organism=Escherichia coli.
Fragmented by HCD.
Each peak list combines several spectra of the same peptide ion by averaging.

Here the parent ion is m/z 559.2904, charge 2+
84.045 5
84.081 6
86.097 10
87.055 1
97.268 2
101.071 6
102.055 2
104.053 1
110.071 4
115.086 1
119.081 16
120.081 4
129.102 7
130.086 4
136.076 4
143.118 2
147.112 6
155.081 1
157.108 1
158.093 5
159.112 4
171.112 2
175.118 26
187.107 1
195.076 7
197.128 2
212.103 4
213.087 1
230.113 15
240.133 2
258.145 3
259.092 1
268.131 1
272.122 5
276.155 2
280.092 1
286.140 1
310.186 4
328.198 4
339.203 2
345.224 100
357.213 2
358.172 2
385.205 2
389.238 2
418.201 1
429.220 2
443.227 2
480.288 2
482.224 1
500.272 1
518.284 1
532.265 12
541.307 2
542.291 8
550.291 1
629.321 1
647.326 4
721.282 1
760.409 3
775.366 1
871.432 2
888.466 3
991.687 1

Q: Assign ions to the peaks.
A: 147.112 [y1]; 276.155 [y2]; 389.238 [y3]; 518.284 [y4]; 647.326 [y5]; 760.409 [y6]; 888.466 [y7]; 230.113 [b2]; 358.172 [b3]; 129.102 [y1-H2O]; 130.086 [y1-NH3]; 258.145 [y2-H2O]; 500.272 [y4-H2O]; 629.321 [y5-H2O]; 871.432 [y7-NH3]; 212.103 [b2-H2O]; 213.087 [b2-NH3]; 550.291 [parent-H2O(2+)]; 84.045 [immonium E-H2O]; 84.081 [immonium K-NH3]; 86.097 [immonium L/I]; 101.071 [immonium Q]; 102.055 [immonium E]

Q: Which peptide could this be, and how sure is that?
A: TQQIEELQ(+0.98)K
Probability: 99%
Close rivals: none

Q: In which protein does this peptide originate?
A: Isocitrate lyase (aceA, P0A9G6), residues 5 to 13.

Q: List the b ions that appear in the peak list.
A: b2 and b3.